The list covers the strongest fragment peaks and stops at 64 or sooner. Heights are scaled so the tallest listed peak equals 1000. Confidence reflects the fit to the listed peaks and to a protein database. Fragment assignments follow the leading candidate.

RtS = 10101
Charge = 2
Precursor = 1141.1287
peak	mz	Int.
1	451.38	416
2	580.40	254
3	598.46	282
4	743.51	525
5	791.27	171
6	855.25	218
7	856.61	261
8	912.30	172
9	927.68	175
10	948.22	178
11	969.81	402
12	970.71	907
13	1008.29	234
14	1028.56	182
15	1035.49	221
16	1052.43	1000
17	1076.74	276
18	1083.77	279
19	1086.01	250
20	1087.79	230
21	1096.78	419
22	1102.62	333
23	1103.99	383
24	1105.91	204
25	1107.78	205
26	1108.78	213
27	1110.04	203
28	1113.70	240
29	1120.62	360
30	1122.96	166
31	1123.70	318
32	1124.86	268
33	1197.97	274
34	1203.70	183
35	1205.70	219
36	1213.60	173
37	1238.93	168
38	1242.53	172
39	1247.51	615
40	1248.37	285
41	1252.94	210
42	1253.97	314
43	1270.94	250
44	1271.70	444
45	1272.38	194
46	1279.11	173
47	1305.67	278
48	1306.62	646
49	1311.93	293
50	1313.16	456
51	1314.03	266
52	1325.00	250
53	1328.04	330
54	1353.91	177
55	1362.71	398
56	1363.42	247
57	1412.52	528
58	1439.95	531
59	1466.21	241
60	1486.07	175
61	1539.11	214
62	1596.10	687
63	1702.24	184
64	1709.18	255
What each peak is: 451.38 -> y1, 580.40 -> y2, 856.61 -> y4, 970.71 -> y5, 1083.77 -> y6, 1253.97 -> y8, 1325.00 -> y9, 1439.95 -> y10, 1596.10 -> y12, 1709.18 -> y13, 855.25 -> y13 2+, 948.22 -> y14 2+, 1028.56 -> b10, 1311.93 -> b13, 1123.70 -> b11-H2O, 1113.70 -> a11, 743.51 -> y3 or b7, 1124.86 -> b11-H2O isotope
Best candidate: GTDLWLGVDALGLNIYEK[TMTpro] (confidence 0.99)
Mods: a TMTpro tag on K18 | Formula: C99[13C]7H166N22[15N]2O31 | Calculated mass: 2280.2326 Da | Precursor error: +4.5 ppm | Intensity explained: 32% | Cleavages seen: 11 of 17 | Measured neutral mass: 2280.243 Da | Order taken from the database: G1-L4, G7-V8, L11-G12, I15-Y16

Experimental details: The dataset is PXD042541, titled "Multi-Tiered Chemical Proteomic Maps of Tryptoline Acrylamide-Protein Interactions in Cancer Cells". Species of origin: Homo sapiens. Experimental condition: strain: Ramos; material: cells. Digested with trypsin. MS2 fragmentation method: CID. Expect fragment mass errors of up to 0.5 m/z.